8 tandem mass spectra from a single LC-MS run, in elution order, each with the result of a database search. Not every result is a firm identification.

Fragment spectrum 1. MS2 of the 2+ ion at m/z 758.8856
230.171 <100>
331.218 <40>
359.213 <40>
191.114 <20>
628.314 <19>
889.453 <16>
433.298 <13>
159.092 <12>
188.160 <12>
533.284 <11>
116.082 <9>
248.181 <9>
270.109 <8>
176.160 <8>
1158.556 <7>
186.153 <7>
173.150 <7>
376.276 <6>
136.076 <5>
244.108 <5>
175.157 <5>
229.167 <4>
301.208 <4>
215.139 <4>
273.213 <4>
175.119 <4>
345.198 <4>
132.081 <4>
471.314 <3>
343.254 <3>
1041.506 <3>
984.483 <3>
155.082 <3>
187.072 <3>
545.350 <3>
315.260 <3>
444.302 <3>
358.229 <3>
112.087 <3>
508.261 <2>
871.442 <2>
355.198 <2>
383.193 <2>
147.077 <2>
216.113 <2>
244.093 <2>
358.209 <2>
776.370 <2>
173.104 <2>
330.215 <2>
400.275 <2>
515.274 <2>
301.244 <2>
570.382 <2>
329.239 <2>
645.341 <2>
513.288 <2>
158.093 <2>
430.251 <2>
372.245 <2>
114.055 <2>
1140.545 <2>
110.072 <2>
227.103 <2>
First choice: (+229.16)-EPGDIGGEGW(+15.99)VR
ID confidence: 70%
Alternatives: anything else [30%]
Assignments: 230.17 is intact tag | 331.22 is a1 | 359.21 is b1 | 628.31 is b4 | 889.45 is y8 | 159.09 is immonium W | 533.28 is y4 | 270.11 is internal-PGD | 1158.56 is y11 | 175.12 is y1 | 1041.51 is b9 | 984.48 is b8 | 112.09 is immonium R-NH3 | 871.44 is y8-H2O | 383.19 is internal-PGDI | 244.09 is internal-GGE | 776.37 is y7 | 515.27 is y4-H2O | 513.29 is b3 | 158.09 is y1-NH3 | 1140.55 is y11-H2O

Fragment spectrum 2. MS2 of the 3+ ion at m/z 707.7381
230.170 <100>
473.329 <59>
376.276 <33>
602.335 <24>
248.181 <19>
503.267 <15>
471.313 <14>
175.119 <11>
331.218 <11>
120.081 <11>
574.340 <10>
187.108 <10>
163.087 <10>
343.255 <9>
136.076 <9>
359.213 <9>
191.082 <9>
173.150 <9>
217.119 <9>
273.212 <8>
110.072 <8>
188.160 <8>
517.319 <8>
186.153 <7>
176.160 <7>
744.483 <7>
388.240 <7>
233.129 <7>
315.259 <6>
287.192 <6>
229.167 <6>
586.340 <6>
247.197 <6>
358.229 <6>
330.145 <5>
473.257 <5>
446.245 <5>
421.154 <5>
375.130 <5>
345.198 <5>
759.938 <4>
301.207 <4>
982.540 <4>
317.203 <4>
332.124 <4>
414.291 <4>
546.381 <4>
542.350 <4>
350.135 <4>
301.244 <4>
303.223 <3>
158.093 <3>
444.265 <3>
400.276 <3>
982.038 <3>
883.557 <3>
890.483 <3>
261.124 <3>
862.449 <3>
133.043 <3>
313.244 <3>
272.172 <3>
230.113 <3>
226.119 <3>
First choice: (+229.16)-ESGVPYC(+57.02)VVRPTGLK(+229.16) with an M+1 precursor
ID confidence: 99%
Assignments: 230.17 is intact tag | 376.28 is y1 | 602.34 is b4 | 503.27 is b3 | 331.22 is a1 | 574.34 is a4 | 136.08 is immonium Y | 359.21 is b1 | 744.48 is y5 | 446.25 is b2 | 421.15 is internal-PYC(+57.02) | 759.94 is y11++ | 546.38 is y3 | 883.56 is y6-NH3 | 862.45 is b6 | 133.04 is immonium C(cam)

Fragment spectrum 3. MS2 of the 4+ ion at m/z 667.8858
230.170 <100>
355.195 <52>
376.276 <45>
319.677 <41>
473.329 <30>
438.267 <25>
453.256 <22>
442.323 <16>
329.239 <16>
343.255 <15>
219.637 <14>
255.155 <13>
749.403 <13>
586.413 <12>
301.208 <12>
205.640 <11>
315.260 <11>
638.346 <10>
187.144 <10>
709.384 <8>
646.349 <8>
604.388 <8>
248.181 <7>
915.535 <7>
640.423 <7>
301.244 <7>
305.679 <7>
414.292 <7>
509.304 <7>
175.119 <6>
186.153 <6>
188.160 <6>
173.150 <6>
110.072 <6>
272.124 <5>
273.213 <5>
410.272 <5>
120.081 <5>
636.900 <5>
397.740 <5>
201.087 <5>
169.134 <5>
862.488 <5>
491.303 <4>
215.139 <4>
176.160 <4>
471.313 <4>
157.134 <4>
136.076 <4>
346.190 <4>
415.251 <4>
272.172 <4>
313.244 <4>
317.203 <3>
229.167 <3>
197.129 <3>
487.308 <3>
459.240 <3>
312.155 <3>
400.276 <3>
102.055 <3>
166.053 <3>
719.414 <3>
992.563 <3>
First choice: (+229.16)-AHAEAITIETEK(+229.16)PVDLDK(+229.16) with an M+1 precursor
ID confidence: 99%
Assignments: 230.17 is intact tag | 355.20 is b5++ | 376.28 is y1 | 319.68 is b4++ | 438.27 is b2 | 453.26 is b7-H2O++ | 219.64 is b2++ | 255.16 is b3++ | 301.21 is b1 | 638.35 is b4 | 187.14 is internal-IT-CO | 709.38 is b5 | 604.39 is y3 | 915.54 is y6 | 509.30 is b3 | 110.07 is immonium H | 272.12 is internal-AEA | 273.21 is a1 | 410.27 is a2 | 636.90 is y7++ | 201.09 is internal-AE | 169.13 is internal-PV-CO | 491.30 is y2 | 215.14 is internal-IT | 346.19 is b5-H2O++ | 197.13 is internal-PV | 487.31 is internal-EK(+229.16) | 312.16 is internal-PVD | 102.06 is immonium E | 719.41 is y4

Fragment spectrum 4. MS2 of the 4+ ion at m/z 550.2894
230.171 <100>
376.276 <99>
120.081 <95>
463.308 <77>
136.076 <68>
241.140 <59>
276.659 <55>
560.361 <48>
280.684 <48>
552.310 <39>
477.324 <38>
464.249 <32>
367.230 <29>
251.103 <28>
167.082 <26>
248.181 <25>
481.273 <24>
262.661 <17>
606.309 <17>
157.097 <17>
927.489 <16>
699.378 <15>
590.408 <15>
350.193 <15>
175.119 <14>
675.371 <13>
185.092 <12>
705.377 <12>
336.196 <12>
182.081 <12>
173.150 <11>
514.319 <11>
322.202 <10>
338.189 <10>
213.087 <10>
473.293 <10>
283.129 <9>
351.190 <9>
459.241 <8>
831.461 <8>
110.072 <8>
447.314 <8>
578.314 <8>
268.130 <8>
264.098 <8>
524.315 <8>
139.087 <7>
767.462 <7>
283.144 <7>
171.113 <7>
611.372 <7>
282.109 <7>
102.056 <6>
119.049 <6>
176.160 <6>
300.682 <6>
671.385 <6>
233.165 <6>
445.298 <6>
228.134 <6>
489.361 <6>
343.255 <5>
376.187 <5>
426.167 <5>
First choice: (+229.16)-HNAFLDYFDPSTPSK(+229.16) with an M+1 precursor
ID confidence: 99%
Assignments: 230.17 is intact tag | 376.28 is y1 | 120.08 is immonium F | 463.31 is y2 | 136.08 is immonium Y | 241.14 is b2++ | 276.66 is b3++ | 560.36 is y3 | 280.68 is y3++ | 552.31 is b3 | 464.25 is b6++ | 367.23 is b1 | 167.08 is internal-PS-H2O | 481.27 is b2 | 157.10 is internal-PS-CO | 927.49 is b6 | 699.38 is b4 | 350.19 is b4++ | 185.09 is internal-PS | 322.20 is y4-H2O++ | 213.09 is internal-DP | 110.07 is immonium H | 524.32 is a3 | 671.39 is a4 | 445.30 is y2-H2O | 376.19 is internal-FLD | 426.17 is internal-DYF

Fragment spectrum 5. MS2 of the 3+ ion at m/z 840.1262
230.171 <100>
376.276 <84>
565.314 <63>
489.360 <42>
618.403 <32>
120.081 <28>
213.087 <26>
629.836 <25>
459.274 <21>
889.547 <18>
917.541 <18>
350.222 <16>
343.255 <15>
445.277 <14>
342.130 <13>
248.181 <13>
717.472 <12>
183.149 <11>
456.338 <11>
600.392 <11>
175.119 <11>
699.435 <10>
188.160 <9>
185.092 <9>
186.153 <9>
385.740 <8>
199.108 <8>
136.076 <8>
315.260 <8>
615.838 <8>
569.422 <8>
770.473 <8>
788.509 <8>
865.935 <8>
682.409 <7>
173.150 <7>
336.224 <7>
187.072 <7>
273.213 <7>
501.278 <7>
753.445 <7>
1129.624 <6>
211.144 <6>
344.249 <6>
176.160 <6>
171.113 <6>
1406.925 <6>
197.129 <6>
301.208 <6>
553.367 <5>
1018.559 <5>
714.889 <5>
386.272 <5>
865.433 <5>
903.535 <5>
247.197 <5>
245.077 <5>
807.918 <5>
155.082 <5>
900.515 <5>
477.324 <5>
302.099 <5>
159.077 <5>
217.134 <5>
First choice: (+229.16)-RLAEAFPDELGADDAVEIK(+229.16) with an M+1 precursor
ID confidence: 99%
Assignments: 230.17 is intact tag | 376.28 is y1 | 565.31 is b8++ | 489.36 is y2 | 618.40 is y3 | 120.08 is immonium F | 213.09 is internal-PD | 629.84 is b9++ | 459.27 is b6++ | 889.55 is a6 | 917.54 is b6 | 350.22 is b4++ | 342.13 is internal-PDE | 717.47 is y4 | 600.39 is y3-H2O | 699.44 is b4 | 185.09 is internal-PD-CO | 385.74 is b5++ | 770.47 is b5 | 788.51 is y5 | 865.94 is y14-NH3++ | 682.41 is b4-NH3 | 187.07 is internal-AD | 753.45 is b5-NH3 | 1129.62 is b8 | 171.11 is internal-LG | 553.37 is b3-NH3 | 1018.56 is y7 | 714.89 is b11++ | 386.27 is b1 | 865.43 is b14++ | 903.54 is y6 | 245.08 is internal-DE | 807.92 is b13++ | 900.52 is b6-NH3 | 302.10 is internal-ADD | 159.08 is internal-AD-CO

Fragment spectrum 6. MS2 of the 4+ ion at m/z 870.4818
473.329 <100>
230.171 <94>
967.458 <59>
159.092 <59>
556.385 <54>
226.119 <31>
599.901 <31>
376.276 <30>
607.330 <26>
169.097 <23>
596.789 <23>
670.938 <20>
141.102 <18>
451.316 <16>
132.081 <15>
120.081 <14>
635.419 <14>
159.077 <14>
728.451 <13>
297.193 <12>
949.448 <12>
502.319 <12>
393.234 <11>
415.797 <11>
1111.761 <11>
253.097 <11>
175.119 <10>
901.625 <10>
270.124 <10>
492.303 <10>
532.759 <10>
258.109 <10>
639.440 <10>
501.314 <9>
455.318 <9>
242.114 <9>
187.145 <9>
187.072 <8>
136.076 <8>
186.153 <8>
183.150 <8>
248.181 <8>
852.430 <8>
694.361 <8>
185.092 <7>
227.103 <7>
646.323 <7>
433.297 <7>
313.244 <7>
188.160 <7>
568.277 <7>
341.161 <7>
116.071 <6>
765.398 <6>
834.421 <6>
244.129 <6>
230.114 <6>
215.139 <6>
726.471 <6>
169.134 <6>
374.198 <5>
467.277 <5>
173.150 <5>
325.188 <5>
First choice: (+229.16)-YVDSASDPAGVWTASATIDAASPLAK(+229.16)PK(+229.16) with an M+2 precursor
ID confidence: 99%
Assignments: 473.33 is y2 | 230.17 is intact tag | 967.46 is b7 | 159.09 is immonium W | 556.39 is y6++ | 226.12 is internal-PAG | 599.90 is y7++ | 376.28 is y1 | 607.33 is b3 | 169.10 is internal-PA | 670.94 is y9++ | 141.10 is internal-PA-CO | 451.32 is y4++ | 635.42 is y8++ | 159.08 is internal-SA | 728.45 is y10++ | 949.45 is b7-H2O | 393.23 is b1 | 415.80 is y3++ | 1111.76 is y6 | 901.63 is y4 | 492.30 is b2 | 258.11 is internal-DAA | 639.44 is internal-PLAK(+229.16) | 455.32 is y2-H2O | 187.15 is internal-TI-CO | 187.07 is internal-DA | 136.08 is immonium Y | 852.43 is b6 | 694.36 is b4 | 185.09 is internal-SP | 765.40 is b5 | 834.42 is b6-H2O | 230.11 is internal-ASA | 215.14 is internal-TI | 325.19 is internal-PAGV

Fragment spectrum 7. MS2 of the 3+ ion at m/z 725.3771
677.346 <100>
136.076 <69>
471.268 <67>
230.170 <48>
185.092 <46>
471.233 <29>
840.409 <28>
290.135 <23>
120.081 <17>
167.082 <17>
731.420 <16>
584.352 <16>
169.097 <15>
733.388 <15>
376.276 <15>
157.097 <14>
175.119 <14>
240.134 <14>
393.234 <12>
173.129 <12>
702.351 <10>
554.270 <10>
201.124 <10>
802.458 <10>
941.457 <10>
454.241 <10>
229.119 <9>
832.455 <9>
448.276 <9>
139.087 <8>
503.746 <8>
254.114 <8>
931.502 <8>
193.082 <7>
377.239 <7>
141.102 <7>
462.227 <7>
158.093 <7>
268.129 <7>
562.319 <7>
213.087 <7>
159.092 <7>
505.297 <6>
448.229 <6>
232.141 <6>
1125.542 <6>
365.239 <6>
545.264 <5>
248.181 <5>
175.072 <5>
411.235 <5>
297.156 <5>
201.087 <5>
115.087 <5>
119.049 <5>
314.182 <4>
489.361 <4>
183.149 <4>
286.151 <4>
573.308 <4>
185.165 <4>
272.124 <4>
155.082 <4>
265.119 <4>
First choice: (+229.16)-FAGGDYTTTVEAFIPAAGR with an M+1 precursor
ID confidence: 99%
Assignments: 677.35 is b5 | 136.08 is immonium Y | 471.27 is y5 | 230.17 is intact tag | 840.41 is b6 | 120.08 is immonium F | 731.42 is y7 | 584.35 is y6 | 169.10 is internal-PA | 175.12 is y1 | 240.13 is internal-PAA | 173.13 is internal-TV-CO | 201.12 is internal-TV | 802.46 is y8 | 941.46 is b7 | 454.24 is y5-NH3 | 229.12 is internal-VE | 448.28 is b2 | 931.50 is y9 | 377.24 is b1 | 141.10 is internal-PA-CO | 158.09 is y1-NH3 | 562.32 is b4 | 505.30 is b3 | 232.14 is y2 | 1125.54 is b9-H2O | 297.16 is internal-PAAG | 201.09 is internal-EA | 286.15 is y3-NH3 | 265.12 is internal-YT

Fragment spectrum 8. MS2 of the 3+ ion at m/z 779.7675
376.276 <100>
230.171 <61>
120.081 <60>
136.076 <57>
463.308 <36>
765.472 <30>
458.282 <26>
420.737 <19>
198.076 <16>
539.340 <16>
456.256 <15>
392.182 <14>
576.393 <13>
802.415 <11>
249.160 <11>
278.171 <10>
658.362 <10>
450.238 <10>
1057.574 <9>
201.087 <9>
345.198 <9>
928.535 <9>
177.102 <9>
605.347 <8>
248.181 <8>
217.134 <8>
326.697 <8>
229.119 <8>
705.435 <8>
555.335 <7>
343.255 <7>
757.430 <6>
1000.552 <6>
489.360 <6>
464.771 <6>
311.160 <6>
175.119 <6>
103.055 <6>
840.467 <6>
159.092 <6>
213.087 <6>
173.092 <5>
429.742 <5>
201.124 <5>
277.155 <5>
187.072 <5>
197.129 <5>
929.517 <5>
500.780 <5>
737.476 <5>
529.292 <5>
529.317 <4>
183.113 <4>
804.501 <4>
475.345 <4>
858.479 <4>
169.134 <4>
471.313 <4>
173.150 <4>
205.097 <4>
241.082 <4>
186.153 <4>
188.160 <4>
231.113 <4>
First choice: (+229.16)-DLPPIYLDAIAEEQYK(+229.16) with an M+1 precursor
ID confidence: 90%
Assignments: 376.28 is y1 | 230.17 is intact tag | 136.08 is immonium Y | 765.47 is b5 | 458.28 is b2 | 539.34 is y2 | 392.18 is internal-YLD | 345.20 is b1 | 928.54 is b6 | 555.34 is b3 | 737.48 is a5

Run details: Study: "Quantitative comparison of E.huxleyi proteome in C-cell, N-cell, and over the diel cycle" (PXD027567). Source organism: Emiliania huxleyi. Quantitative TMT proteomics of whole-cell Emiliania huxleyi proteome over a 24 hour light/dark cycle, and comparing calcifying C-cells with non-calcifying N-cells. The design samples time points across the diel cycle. The proteins had been digested by trypsin. Instrument: Q Exactive HF (fragmentation by HCD).